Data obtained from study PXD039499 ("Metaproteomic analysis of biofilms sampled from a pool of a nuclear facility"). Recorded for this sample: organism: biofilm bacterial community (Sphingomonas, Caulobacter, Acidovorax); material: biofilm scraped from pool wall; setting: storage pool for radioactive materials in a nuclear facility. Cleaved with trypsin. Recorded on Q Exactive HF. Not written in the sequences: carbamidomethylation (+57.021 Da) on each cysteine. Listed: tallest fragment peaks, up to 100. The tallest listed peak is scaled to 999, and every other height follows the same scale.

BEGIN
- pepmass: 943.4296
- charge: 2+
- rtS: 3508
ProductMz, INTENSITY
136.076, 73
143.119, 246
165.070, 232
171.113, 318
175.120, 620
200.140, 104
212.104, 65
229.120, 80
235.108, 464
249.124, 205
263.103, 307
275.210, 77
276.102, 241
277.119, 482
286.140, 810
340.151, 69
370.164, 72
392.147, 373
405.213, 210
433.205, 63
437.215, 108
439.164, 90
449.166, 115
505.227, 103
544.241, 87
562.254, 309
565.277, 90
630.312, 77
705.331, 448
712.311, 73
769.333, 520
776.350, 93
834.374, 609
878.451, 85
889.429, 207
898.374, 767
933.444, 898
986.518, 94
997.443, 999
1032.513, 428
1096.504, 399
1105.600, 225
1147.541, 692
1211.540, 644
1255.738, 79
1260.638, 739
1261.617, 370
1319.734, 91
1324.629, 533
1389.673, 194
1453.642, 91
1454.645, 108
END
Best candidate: GLDFELDVVEGM[+15.9949]QFDR
How sure: 0.90
Modifications: oxidation on M12 | Chemical formula: C82H124N20O29S | Precursor mass error: -6.2 ppm | Matched intensity: 81% | Observed mass: 1884.845 Da | Order not fixed by the main ion series: G1-L2, F14-D15
Fragment matches:
143.119 → a2
171.113 → b2
175.120 → y1
229.120 → internal-LD
235.108 → internal-DF-CO
249.124 → internal-FE-CO
263.103 → internal-DF
276.102 → internal-M[+15.9949]Q
277.119 → internal-FE
286.140 → b3
392.147 → internal-DFE
405.213 → a4
433.205 → b4
437.215 → y3
505.227 → internal-LDFE
544.241 → b5-H2O
562.254 → b5
565.277 → y4
705.331 → y6-CH4SO
712.311 → y5
769.333 → y6
834.374 → y7-CH4SO
889.429 → b8
898.374 → y7
933.444 → y8-CH4SO
997.443 → y8
1032.513 → y9-CH4SO
1096.504 → y9
1147.541 → y10-CH4SO
1211.540 → y10
1324.629 → y11
1389.673 → y12-CH4SO